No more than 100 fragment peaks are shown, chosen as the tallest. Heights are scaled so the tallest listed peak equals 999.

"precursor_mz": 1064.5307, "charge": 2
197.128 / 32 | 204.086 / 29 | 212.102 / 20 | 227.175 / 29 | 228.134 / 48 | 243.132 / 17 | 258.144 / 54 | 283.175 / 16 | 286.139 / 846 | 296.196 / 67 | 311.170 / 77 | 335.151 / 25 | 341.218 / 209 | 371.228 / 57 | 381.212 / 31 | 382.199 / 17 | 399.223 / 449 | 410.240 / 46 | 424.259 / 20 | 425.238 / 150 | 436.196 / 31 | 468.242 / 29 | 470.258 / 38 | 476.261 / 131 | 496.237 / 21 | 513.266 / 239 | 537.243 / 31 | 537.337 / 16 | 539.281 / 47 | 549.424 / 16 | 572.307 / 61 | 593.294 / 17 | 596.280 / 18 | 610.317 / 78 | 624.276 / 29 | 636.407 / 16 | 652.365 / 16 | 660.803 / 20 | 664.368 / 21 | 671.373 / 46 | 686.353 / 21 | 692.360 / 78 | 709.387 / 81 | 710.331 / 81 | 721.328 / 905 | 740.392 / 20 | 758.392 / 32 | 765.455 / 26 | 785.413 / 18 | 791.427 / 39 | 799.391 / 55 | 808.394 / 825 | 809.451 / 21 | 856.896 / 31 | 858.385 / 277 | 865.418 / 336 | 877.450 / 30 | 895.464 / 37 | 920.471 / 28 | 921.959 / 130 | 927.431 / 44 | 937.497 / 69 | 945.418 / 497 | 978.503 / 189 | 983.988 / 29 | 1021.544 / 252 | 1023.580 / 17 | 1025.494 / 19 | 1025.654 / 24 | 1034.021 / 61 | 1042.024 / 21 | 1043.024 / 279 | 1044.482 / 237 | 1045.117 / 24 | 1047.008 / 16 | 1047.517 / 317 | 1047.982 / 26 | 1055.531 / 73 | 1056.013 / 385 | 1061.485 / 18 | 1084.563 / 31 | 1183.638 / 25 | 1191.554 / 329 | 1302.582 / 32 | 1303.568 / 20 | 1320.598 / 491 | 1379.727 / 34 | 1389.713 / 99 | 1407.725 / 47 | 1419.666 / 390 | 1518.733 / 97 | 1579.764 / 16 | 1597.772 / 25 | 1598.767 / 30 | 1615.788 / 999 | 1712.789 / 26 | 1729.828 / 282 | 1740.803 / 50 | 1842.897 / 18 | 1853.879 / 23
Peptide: (carb)-ELLNPVVEFVSHPSTTC(cam)R
Conf.: secure
Precursor error: +2.3 ppm; Share of listed intensity explained: 84%; Bonds covered: 16 of 17; Neutral mass: 2127.047 Da; Residues whose order the peaks leave open: C17-R18
Fragment annotation:
197.128 internal PV
212.102 internal NP
227.175 internal LL
228.134 internal LN
258.144 a(2)+
286.139 b(2)+
296.196 internal PVV
311.170 internal NPV
335.151 y(2)+
341.218 internal LLN
371.228 a(3)+
381.212 b(3)-H2O+
399.223 b(3)+
410.240 internal NPVV
425.238 internal PVVE
436.196 y(3)+
496.237 b(4)-NH3+
513.266 b(4)+
537.243 y(4)+
572.307 internal PVVEF
593.294 b(5)-NH3+
596.280 y(10)++
610.317 b(5)+
624.276 y(5)+
660.803 y(11)++
671.373 internal PVVEFV
692.360 b(6)-NH3+
709.387 b(6)+
710.331 y(12)++
721.328 y(6)+
791.427 b(7)-NH3+
799.391 y(14)-H2O++
808.394 y(14)++
856.896 y(15)-NH3++
858.385 y(7)+
865.418 y(15)++
920.471 b(8)-NH3+
921.959 y(16)++
937.497 b(8)+
945.418 y(8)+
978.503 y(17)++
1044.482 y(9)+
1056.013 precursor-NH3++
1084.563 b(9)+
1183.638 b(10)+
1191.554 y(10)+
1302.582 y(11)-H2O+
1303.568 y(11)-NH3+
1320.598 y(11)+
1379.727 a(12)+
1389.713 b(12)-H2O+
1407.725 b(12)+
1419.666 y(12)+
1518.733 y(13)+
1597.772 y(14)-H2O+
1598.767 y(14)-NH3+
1615.788 y(14)+
1712.789 y(15)-NH3+
1729.828 y(15)+
1842.897 y(16)+

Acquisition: The biological source of the sample is Homo sapiens. BT-474 cell lysates digested; full proteome fractionated by hydrophilic strong anion exchange (24 fractions) and phosphopeptides enriched and fractionated (4 fractions); LC-MS/MS on a Q Exactive. The peptides come from proteins digested with trypsin. Fragmented using HCD.